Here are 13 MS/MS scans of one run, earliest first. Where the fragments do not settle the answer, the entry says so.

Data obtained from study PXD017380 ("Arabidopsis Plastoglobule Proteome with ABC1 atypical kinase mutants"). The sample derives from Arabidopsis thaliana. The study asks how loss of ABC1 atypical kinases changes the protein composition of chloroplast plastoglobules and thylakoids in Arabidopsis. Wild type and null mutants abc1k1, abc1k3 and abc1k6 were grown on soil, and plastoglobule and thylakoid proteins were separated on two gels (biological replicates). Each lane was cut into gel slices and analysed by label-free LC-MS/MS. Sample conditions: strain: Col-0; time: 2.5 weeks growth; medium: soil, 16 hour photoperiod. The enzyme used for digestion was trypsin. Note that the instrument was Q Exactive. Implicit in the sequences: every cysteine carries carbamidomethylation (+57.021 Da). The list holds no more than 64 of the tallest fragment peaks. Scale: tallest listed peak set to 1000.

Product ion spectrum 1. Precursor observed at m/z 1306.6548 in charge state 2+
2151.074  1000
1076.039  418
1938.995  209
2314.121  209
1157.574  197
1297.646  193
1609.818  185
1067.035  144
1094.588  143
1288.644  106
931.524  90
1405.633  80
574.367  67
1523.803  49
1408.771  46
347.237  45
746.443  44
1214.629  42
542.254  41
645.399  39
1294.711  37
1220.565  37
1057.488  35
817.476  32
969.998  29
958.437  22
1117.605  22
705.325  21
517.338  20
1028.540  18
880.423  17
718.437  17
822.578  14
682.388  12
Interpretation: no confident match

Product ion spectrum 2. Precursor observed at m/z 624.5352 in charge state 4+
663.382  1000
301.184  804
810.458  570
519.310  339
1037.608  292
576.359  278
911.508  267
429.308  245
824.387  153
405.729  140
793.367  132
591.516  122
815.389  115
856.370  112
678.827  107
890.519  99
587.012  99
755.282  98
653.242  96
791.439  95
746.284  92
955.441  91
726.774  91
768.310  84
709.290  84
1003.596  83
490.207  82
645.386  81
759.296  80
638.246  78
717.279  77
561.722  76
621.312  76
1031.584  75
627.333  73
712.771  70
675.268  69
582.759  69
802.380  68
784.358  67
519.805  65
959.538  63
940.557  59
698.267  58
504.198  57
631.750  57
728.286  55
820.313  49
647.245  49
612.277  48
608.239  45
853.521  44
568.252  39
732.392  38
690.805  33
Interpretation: not identified

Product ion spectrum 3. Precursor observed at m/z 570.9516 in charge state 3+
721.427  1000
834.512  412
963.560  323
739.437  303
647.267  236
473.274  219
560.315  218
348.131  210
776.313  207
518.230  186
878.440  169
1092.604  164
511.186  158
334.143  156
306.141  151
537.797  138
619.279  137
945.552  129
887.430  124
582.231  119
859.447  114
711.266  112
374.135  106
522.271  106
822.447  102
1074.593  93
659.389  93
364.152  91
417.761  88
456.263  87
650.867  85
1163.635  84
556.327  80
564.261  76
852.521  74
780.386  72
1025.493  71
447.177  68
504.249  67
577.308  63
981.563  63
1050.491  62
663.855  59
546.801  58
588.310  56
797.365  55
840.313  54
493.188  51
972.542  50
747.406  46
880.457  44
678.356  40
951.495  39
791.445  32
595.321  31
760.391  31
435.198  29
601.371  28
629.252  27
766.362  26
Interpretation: no confident match

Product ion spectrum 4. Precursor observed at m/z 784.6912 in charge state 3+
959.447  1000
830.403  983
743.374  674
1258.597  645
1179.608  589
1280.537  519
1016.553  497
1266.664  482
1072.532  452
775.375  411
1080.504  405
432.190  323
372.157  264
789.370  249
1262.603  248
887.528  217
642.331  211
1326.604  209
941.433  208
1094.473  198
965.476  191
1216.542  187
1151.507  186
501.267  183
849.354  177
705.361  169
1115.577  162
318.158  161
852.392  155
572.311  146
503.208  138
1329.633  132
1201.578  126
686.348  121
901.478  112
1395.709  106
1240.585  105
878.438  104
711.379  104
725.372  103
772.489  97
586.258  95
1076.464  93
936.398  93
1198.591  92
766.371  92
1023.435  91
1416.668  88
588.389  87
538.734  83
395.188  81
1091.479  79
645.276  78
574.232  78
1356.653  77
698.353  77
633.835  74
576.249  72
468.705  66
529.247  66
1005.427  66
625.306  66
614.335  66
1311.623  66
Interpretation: unidentified

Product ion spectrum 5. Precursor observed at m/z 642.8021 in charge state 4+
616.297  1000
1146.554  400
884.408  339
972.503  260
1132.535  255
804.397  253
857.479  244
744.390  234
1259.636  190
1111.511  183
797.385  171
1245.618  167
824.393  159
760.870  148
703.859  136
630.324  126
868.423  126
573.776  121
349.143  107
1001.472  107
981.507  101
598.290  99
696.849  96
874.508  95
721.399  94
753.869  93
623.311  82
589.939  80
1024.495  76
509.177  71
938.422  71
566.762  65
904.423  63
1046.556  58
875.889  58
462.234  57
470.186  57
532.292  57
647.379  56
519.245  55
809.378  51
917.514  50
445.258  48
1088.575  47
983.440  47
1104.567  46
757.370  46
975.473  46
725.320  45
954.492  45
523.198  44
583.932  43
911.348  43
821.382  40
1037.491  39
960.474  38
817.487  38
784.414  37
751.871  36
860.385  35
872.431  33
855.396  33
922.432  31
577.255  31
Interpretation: no reliable match

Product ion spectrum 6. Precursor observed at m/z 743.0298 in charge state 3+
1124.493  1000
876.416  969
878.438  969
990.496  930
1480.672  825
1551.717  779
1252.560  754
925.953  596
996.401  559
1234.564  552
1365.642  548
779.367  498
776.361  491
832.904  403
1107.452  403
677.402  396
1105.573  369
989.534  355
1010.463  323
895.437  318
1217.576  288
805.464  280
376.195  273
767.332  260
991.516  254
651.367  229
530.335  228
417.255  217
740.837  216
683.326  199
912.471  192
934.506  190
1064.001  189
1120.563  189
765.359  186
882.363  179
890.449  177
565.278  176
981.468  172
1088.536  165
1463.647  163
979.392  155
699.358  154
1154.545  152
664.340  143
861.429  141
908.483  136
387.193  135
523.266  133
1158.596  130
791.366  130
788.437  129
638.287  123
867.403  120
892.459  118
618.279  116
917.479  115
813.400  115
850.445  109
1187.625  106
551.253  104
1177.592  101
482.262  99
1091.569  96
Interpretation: unknown

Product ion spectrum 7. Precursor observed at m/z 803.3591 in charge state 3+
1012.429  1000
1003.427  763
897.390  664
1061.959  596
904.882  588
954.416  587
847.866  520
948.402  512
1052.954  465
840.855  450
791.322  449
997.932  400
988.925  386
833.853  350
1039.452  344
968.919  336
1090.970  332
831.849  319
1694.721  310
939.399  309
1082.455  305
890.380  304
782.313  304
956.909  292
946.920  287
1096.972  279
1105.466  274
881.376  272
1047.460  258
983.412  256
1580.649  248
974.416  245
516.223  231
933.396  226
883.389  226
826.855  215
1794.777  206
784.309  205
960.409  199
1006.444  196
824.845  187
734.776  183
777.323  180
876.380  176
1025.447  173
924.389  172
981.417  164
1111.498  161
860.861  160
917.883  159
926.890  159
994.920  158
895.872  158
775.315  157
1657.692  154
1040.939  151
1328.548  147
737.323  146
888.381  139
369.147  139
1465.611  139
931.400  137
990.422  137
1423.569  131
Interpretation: no confident match

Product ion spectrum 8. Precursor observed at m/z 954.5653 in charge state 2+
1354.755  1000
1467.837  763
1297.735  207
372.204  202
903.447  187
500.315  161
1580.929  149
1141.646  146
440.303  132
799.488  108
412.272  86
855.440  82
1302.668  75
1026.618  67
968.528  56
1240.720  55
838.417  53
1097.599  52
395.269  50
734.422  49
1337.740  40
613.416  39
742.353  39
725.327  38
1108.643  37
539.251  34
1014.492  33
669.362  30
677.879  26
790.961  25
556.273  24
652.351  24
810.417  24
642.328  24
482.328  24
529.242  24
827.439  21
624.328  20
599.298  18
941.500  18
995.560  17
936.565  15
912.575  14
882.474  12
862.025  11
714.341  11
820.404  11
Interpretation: not identified

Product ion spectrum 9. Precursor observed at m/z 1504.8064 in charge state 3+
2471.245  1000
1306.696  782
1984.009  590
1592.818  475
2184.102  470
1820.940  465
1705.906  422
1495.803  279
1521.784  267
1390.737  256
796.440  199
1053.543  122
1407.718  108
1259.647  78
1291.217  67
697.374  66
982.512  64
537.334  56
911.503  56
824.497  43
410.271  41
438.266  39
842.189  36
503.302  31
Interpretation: unidentified

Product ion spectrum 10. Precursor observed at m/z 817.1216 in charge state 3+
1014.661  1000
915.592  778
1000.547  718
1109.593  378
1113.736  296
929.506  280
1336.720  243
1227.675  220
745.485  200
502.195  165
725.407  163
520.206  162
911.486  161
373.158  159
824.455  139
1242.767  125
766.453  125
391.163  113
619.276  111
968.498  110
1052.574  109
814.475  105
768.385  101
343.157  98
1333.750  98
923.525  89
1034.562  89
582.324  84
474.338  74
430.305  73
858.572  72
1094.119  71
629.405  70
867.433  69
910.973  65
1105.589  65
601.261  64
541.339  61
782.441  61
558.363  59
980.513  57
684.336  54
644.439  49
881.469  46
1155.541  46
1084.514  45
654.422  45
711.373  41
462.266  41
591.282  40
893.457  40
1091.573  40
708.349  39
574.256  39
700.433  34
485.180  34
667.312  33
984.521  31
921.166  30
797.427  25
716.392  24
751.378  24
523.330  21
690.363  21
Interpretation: not identified
Some peaks fit a peptide that may have been co-isolated: EFNEVVGITGLILTK/2 at m/z 816.97, with 391.163 b3 | 520.206 b4 | 619.276 b5 | 745.485 y7 | 915.592 y9 | 1014.661 y10 | 1242.767 y12

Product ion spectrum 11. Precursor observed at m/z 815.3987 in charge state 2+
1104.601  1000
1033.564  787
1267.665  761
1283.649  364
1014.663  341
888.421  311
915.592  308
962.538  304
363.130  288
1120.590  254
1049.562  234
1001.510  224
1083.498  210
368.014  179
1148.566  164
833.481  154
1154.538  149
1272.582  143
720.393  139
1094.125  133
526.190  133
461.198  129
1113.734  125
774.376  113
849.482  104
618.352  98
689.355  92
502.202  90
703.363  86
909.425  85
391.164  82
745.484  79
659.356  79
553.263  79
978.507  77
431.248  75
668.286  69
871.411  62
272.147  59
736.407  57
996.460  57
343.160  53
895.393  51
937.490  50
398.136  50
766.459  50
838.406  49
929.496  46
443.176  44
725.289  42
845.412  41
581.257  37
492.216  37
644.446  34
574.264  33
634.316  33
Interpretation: M[Oxidation]TNFASKNKAAQM[Oxidation]R
Certainty: 90%
Chemical formula: C66H112N22O22S2 | Explained intensity: 24% | Residues the ladder does not order: M1-N3, K7-N8, K9-R14
Fragment ions: 720.393 y6 | 962.538 y8 | 1049.562 y9 | 1120.590 y10 | 1267.665 y11 | 363.130 b3 | 668.286 b6 | 703.363 y6-NH3

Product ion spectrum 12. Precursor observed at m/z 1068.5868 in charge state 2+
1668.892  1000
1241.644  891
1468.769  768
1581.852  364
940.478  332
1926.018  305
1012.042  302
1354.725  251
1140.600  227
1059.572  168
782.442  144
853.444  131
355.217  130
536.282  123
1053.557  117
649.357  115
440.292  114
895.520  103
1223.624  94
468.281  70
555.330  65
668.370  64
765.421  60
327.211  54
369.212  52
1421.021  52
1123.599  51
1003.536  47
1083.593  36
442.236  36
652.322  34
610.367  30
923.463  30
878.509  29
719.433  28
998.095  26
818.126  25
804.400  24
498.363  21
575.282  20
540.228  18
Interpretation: IPTGVSLNITSISGFLNSSTK
Certainty: 99%
Chemical formula: C94H158N24O32 | Explained intensity: 86% | Residues the ladder does not order: T3-G4, G14-F15, L16-K21
Fragment ions: 649.357 y6 | 853.444 y8 | 940.478 y9 | 1053.557 y10 | 1140.600 y11 | 1241.644 y12 | 1354.725 y13 | 1468.769 y14 | 1581.852 y15 | 1668.892 y16 | 1926.018 y19 | 1012.042 y20++ | 369.212 b4 | 468.281 b5 | 782.442 b8 | 895.520 b9 | 1083.593 b11 | 923.463 y9-NH3 | 1223.624 y12-H2O | 1003.536 y20-NH3++ | 765.421 b8-NH3 | 878.509 b9-NH3 | 1059.572 precursor-H2O++

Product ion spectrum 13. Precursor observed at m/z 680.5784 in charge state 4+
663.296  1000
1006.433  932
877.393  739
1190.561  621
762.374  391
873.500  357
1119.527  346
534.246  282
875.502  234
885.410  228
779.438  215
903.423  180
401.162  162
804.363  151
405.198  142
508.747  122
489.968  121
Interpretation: ATDTGEIGSALLAAEEAIEDVEETER
Certainty: 90%
Chemical formula: C112H183N29O49 | Explained intensity: 76% | Residues the ladder does not order: A1-A10, L11-E16, E23-R26
Fragment ions: 534.246 y4 | 663.296 y5 | 762.374 y6 | 877.393 y7 | 1006.433 y8 | 1119.527 y9 | 1190.561 y10 | 903.423 b10 | 885.410 b10-H2O